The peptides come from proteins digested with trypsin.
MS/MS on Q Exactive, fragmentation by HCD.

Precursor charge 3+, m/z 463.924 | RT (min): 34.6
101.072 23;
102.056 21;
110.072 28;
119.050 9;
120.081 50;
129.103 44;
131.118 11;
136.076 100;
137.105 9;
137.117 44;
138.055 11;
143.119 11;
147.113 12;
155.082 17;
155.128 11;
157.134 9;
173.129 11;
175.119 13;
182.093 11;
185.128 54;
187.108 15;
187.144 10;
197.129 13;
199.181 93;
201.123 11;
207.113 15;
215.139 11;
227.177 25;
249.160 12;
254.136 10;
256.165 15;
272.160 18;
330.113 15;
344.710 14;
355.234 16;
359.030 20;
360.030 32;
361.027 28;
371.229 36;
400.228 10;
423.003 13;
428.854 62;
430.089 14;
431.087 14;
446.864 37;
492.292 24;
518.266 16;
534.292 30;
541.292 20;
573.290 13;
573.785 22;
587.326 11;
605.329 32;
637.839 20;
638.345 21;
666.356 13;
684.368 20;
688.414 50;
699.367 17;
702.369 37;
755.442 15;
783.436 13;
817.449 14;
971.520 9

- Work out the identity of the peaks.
  m/z 185.128: y1 +R(+10)
m/z 256.165: y2 +A
m/z 492.292: y4 +HV
m/z 688.414: y6 +PV
m/z 344.710: y6^2+
m/z 817.449: y7 +E
m/z 227.177: b2 +LL
m/z 355.234: b3 +Q
m/z 518.266: b9^2+
m/z 400.228: y7-H2O^2+
m/z 573.290: y10-H2O^2+
m/z 573.785: y10-NH3^2+
m/z 199.181: a2
m/z 101.072: Imm-Q
m/z 102.056: Imm-E
m/z 110.072: Imm-H

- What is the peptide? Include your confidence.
  LLQAM(ox)EPVHVAR(+10)
Est. probability: 99%

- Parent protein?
  26S proteasome non-ATPase regulatory subunit 5 (PSMD5, Q16401, Homo sapiens), residues 71 to 82.